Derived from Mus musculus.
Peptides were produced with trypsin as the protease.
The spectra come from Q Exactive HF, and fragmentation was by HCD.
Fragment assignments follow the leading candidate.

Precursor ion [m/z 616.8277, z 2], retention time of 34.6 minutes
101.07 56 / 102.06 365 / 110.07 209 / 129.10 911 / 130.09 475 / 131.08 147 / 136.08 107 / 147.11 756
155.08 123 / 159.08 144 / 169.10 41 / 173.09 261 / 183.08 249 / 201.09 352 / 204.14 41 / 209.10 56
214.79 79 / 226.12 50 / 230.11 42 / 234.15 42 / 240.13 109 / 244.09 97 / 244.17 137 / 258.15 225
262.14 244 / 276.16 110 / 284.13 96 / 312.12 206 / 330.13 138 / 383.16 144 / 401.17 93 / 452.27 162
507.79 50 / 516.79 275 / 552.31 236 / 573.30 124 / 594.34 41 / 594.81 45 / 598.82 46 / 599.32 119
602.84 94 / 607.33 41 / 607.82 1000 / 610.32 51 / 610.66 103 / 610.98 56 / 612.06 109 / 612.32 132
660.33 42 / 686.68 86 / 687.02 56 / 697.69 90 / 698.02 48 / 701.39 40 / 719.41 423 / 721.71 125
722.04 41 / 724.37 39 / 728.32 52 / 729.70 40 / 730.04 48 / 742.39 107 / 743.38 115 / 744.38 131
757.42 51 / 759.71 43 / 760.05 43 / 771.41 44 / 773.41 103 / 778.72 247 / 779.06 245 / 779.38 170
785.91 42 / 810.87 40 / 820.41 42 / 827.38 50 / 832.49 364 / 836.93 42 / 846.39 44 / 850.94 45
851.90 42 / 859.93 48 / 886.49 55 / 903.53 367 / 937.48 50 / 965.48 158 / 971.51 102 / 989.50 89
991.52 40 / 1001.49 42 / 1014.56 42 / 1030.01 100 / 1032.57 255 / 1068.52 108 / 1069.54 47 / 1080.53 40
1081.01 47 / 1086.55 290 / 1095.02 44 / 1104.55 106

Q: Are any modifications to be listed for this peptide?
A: Negative.

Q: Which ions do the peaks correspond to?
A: 607.82 precursor-H2O^2+, 129.10 y1-H2O, 147.11 y1, 130.09 y1-NH3, 719.41 y6, 903.53 y8, 102.06 a1, 832.49 y7, 201.09 b2, 1086.55 b10, 516.79 y9^2+, 173.09 a2, 1032.57 y9, 183.08 b2-H2O, 262.14 y2, 552.31 y10^2+, 312.12 b3-H2O, 452.27 y8^2+, 383.16 b4-H2O, 330.13 b3, 971.51 b9, 401.17 b4, 507.79 y9-H2O^2+, 1014.56 y9-H2O, 701.39 y6-H2O

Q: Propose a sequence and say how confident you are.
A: EAEALSRTLDK
Est. probability: 0.99

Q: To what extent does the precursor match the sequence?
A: By calculation the m/z is 616.8277, which means an error of 0.0 ppm.

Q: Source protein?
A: Partner of Y14 and mago (Pym1, Q8CHP5), residues 104 to 114.

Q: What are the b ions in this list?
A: b2, b3, b4, b9 and b10.